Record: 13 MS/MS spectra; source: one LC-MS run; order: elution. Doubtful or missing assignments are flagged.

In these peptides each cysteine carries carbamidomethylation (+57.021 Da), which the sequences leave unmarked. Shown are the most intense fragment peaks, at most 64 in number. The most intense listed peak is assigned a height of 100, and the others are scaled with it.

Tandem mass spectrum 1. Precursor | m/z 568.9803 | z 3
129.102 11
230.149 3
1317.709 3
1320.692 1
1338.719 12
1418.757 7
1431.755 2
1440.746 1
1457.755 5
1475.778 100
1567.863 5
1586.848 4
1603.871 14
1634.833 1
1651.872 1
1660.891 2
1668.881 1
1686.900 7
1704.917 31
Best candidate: TKGTSSFGKRRNKTH (prob. 90%)
Calculated mass: 1703.9179 Da
Neutral mass: 1703.919 Da
Explained peaks:
ion	m/z
y11	1317.71
y12	1418.76
y13	1475.78
y14	1603.87
b2	230.15
y13-H2O	1457.76
y14-NH3	1586.85
precursor	1704.92

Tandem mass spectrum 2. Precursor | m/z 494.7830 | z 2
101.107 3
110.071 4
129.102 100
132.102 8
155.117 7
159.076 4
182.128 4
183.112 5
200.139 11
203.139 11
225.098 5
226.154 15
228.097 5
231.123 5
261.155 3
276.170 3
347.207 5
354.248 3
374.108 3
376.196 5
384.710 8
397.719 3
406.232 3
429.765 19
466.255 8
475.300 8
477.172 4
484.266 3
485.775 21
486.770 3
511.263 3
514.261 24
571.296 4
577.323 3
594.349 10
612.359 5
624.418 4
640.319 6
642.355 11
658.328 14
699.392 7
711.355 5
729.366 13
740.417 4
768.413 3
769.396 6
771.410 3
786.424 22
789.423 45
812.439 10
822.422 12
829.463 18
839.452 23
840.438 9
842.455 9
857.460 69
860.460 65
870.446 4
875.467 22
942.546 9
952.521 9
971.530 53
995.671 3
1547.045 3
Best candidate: KAFKHSSAL (prob. 99%)
Calculated mass: 987.5502 Da
Neutral mass: 987.551 Da
Explained peaks:
ion	m/z
y1	132.10
y2	203.14
y5	514.26
y6	642.36
y7	789.42
y8	860.46
b2	200.14
b3	347.21
b4	475.30
b5	612.36
b6	699.39
b7	786.42
b8	857.46
y7-H2O	771.41
y8-H2O	842.46
b2-H2O	182.13
b2-NH3	183.11
b5-H2O	594.35
b7-H2O	768.41
b7-NH3	769.40
b7-H2O^2+	384.71
b8-H2O	839.45
b8-NH3	840.44
a1	101.11
a8	829.46
precursor-H2O^2+	485.78
internal-SA	159.08
internal-HS	225.10
internal-FK	276.17
internal-AFKH	484.27
H immonium	110.07

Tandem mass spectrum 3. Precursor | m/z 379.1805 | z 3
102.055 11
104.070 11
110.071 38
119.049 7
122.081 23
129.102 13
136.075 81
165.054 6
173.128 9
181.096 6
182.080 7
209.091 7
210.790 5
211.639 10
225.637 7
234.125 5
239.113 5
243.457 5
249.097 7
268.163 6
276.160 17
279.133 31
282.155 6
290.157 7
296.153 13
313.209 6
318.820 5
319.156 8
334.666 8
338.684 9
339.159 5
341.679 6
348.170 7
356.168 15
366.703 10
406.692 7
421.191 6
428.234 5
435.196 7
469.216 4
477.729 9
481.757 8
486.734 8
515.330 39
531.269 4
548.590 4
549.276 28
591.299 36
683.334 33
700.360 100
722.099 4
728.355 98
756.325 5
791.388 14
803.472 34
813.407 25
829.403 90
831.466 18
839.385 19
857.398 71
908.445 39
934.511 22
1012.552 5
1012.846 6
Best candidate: YDRRHEPY (prob. 99%)
Calculated mass: 1134.5207 Da
Neutral mass: 1134.520 Da
Explained peaks:
ion	m/z
y1	182.08
y2	279.13
y7^2+	486.73
b3	435.20
b4	591.30
b4^2+	296.15
b5	728.36
b6	857.40
b7^2+	477.73
b5-NH3^2+	356.17
b6-H2O	839.39
b7-NH3^2+	469.22
a5	700.36
a6	829.40
internal-RR	313.21
internal-DRR	428.23
E immonium	102.06
H immonium	110.07
Y immonium	136.08

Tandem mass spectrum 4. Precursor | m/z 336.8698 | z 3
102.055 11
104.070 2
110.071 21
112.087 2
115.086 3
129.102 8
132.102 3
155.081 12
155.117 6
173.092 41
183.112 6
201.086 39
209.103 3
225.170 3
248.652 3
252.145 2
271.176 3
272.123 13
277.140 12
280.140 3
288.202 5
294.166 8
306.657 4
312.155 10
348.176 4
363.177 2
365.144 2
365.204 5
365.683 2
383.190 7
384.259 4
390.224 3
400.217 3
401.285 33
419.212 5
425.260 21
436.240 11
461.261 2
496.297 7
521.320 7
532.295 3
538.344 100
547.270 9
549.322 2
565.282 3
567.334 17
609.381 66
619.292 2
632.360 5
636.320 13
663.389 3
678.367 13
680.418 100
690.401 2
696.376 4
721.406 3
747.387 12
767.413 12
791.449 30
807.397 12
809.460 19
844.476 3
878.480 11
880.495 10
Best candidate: KAEAAHRIL (prob. 98%)
Calculated mass: 1007.5876 Da
Neutral mass: 1007.588 Da
Explained peaks:
ion	m/z
y1	132.10
y3	401.29
y4	538.34
y5	609.38
y6	680.42
y7	809.46
y8	880.50
b4	400.22
y3-NH3	384.26
y4-NH3	521.32
y6-NH3	663.39
y7-H2O	791.45
b2-NH3	183.11
b3-NH3	312.16
b4-NH3	383.19
b7-NH3	747.39
internal-AE-CO	173.09
internal-AE	201.09
internal-AH	209.10
internal-AEA	272.12
internal-AAH	280.14
internal-HR	294.17
internal-AHR	365.20
internal-AAHR	436.24
E immonium	102.06
H immonium	110.07
R-NH3 immonium	112.09

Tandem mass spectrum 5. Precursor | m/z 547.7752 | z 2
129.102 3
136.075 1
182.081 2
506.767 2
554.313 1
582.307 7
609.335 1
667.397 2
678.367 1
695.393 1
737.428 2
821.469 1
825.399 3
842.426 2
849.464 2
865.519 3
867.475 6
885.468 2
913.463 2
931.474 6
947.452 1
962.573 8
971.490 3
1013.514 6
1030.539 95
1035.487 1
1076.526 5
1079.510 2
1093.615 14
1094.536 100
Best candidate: RPRGDLM[+15.9949]AY (prob. 90%)
Calculated mass: 1093.5339 Da
Neutral mass: 1093.536 Da
Explained peaks:
ion	m/z
y1	182.08
b5	582.31
b6	695.39
b7	842.43
b8	913.46
b6-NH3	678.37
b7-NH3	825.40
b8-CH4SO	849.46
a5	554.31
a6	667.40
a8	885.47
precursor	1094.54
Y immonium	136.08

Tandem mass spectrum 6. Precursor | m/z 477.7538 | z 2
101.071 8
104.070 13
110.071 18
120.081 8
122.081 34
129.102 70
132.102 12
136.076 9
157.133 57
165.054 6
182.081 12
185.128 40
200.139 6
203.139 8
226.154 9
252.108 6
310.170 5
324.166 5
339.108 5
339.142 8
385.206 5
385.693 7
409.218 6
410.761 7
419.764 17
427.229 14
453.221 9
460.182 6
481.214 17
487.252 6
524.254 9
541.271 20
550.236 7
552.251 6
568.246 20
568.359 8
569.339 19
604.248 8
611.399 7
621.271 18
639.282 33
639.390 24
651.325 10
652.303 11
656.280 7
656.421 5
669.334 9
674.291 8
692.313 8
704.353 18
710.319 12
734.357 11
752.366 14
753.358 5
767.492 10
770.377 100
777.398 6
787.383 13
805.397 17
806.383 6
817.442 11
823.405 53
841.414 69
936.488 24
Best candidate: LATQNHSAL (prob. 99%)
Calculated mass: 953.4930 Da
Neutral mass: 953.493 Da
Explained peaks:
ion	m/z
y1	132.10
y2	203.14
y4	427.23
y5	541.27
y6	669.33
y7	770.38
y7^2+	385.69
y8	841.41
b2	185.13
b7	752.37
b8	823.41
y4-H2O	409.22
y6-H2O	651.33
y6-NH3	652.30
y7-NH3	753.36
b6-H2O^2+	324.17
b7-H2O	734.36
b8-H2O	805.40
b8-NH3	806.38
a2	157.13
internal-NH	252.11
internal-NHS	339.14
internal-TQNH	481.21
Q immonium	101.07
H immonium	110.07

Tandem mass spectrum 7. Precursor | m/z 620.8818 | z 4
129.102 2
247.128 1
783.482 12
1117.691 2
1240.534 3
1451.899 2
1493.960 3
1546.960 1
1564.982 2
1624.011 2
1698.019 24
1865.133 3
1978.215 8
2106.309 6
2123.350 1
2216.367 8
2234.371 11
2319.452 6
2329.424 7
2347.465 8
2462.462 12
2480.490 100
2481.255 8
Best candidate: AKIKARDLRGKKKEELLKQLD (prob. 90%)
Calculated mass: 2479.4962 Da
Neutral mass: 2479.498 Da
Explained peaks:
ion	m/z
y2	247.13
y14	1698.02
b7	783.48
b13	1493.96
b16	1865.13
b17	1978.22
b18	2106.31
b19	2234.37
b19^2+	1117.69
b20	2347.47
b19-H2O	2216.37
b20-H2O	2329.42
a20	2319.45
precursor	2480.49

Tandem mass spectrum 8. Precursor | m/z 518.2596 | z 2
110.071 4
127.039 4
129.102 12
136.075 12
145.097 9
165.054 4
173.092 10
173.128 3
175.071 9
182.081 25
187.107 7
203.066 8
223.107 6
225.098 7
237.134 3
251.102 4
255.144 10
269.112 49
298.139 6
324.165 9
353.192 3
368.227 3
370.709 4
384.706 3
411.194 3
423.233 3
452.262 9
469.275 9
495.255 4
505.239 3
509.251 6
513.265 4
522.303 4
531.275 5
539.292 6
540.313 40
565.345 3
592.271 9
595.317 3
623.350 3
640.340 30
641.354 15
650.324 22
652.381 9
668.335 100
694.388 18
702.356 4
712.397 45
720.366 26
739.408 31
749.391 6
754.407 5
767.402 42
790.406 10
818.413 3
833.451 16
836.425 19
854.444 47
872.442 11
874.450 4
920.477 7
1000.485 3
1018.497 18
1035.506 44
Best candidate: DSIKSHVSY (prob. 99%)
Calculated mass: 1034.5033 Da
Neutral mass: 1034.505 Da
Explained peaks:
ion	m/z
y1	182.08
y2	269.11
y4	505.24
y5	592.27
y6	720.37
y7	833.45
y8	920.48
b2	203.07
b5	531.28
b6	668.34
b7	767.40
y2-H2O	251.10
y6-H2O	702.36
b3-H2O	298.14
b5-H2O	513.27
b6-H2O	650.32
b7-H2O	749.39
b8-H2O	836.43
a2	175.07
a6	640.34
a7	739.41
precursor-H2O^2+	509.25
precursor	1035.51
internal-VS	187.11
internal-SH	225.10
internal-HV	237.13
internal-SHV	324.17
internal-KSH	353.19
internal-SHVS	411.19
internal-KSHV	452.26
H immonium	110.07
Y immonium	136.08

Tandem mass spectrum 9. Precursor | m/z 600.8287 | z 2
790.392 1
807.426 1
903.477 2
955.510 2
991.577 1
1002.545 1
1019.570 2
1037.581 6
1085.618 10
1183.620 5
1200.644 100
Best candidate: DLHRERIVY (prob. 90%)
Calculated mass: 1199.6411 Da
Neutral mass: 1199.643 Da
Explained peaks:
ion	m/z
y8	1085.62
b6	807.43
b8	1019.57
y7-NH3	955.51
b6-NH3	790.39
b7-NH3	903.48
b8-NH3	1002.55
a8	991.58
precursor	1200.64

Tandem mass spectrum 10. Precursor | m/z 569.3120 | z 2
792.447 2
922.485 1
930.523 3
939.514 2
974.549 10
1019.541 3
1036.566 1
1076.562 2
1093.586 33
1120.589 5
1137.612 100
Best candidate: TPIRNRAFY (prob. 90%)
Calculated mass: 1136.6091 Da
Neutral mass: 1136.609 Da
Explained peaks:
ion	m/z
y7	939.51
y8	1036.57
y7-NH3	922.49
y8-NH3	1019.54
b7-NH3	792.45
precursor	1137.61

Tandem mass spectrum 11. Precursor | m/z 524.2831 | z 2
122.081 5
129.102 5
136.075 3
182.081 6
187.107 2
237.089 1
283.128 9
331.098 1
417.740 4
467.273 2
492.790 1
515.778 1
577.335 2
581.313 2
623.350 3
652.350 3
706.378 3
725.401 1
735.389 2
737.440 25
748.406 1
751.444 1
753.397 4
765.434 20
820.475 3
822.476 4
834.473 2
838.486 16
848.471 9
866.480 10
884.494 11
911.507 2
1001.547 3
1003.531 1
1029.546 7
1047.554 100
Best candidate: [-17.0265]-QNAKRAITY (prob. 99%)
Calculated mass: 1046.5509 Da
Neutral mass: 1046.552 Da
Explained peaks:
ion	m/z
y1	182.08
y2	283.13
y5	623.35
y6	751.44
y7	822.48
b5	581.31
b6	652.35
b7	765.43
b8	866.48
b7-NH3	748.41
b8-H2O	848.47
a7	737.44
a8	838.49
precursor	1047.55
Y immonium	136.08

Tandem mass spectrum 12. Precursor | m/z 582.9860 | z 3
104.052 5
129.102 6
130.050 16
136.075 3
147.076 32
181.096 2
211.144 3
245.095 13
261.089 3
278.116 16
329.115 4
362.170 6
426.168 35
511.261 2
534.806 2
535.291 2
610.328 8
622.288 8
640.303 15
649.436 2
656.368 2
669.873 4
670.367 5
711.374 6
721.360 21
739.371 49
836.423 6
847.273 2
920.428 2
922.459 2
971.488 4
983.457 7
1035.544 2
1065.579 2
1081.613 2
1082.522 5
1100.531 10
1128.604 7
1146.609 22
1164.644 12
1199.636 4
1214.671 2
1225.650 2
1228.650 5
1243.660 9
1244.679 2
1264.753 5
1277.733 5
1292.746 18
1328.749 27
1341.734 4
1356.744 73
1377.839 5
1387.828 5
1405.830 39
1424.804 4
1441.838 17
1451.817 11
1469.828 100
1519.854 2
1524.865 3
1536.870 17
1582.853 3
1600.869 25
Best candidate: KPVSKMRM[+15.9949]ATPLLMQ (prob. 50%) / KPVSKM[+15.9949]RMATPLLMQ (prob. 40%)
The peaks do not settle the modification site.
Neutral mass: 1745.936 Da
Explained peaks (best match):
ion	m/z
y1	147.08
y2	278.12
b10	1146.61
b11	1243.66
b12	1356.74
b13	1469.83
b14	1600.87
y1-NH3	130.05
y2-NH3	261.09
b10-H2O	1128.60
b11-H2O	1225.65
b12-CH4SO	1292.75
b12-H2O^2+	669.87
b12-NH3^2+	670.37
b13-CH4SO	1405.83
b13-H2O	1451.82
b14-CH4SO	1536.87
b14-H2O	1582.85
a12	1328.75
a13	1441.84
internal-PL	211.14
M immonium	104.05

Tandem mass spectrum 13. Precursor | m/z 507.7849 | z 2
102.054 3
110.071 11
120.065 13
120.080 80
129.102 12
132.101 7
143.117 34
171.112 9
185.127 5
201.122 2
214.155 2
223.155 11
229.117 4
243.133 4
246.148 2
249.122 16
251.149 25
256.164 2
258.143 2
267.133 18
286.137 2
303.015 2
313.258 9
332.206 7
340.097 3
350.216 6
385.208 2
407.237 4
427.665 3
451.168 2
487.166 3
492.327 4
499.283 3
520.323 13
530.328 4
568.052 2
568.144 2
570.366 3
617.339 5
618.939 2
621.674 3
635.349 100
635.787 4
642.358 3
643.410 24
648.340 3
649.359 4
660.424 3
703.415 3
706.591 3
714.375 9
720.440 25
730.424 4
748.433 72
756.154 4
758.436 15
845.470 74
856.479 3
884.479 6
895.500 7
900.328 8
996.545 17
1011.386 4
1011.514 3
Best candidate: HLVGIDIFT (prob. 99%)
Calculated mass: 1013.5546 Da
Neutral mass: 1013.555 Da
Explained peaks:
ion	m/z
y1	120.07
y2	267.13
b2	251.15
b3	350.22
b4	407.24
b5	520.32
b6	635.35
b7	748.43
b8	895.50
y1-H2O	102.05
y2-H2O	249.12
b3-H2O	332.21
b6-H2O	617.34
b7-H2O	730.42
a2	223.16
a5	492.33
a7	720.44
internal-ID-CO	201.12
internal-ID	229.12
internal-GID	286.14
internal-VGID	385.21
H immonium	110.07
F immonium	120.08
Likely interfering peptide: GLSDLRLEL [z=2] - y1 132.10, b2 171.11, b3 258.14, y4 530.33, b6 642.36, y5 643.41, y6 758.44, y7 845.47, b8 884.48

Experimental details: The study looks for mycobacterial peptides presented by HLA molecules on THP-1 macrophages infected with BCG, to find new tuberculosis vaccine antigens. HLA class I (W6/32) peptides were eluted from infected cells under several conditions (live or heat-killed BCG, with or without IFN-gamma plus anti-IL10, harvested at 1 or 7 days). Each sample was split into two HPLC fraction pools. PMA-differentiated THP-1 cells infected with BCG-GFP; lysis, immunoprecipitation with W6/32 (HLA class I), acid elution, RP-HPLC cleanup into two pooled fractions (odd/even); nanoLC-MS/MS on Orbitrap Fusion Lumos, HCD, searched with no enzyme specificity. Sample conditions: organism: Homo sapiens infected with Mycobacterium bovis BCG; strain: THP-1; material: macrophage-like cells (PMA-differentiated); treatment: infection with BCG-GFP; extract: HLA class I-bound peptides (W6/32 immunoprecipitation); fraction: pooled odd HPLC fractions. No protease step here; the peptides were measured undigested. Acquired on Orbitrap Fusion Lumos.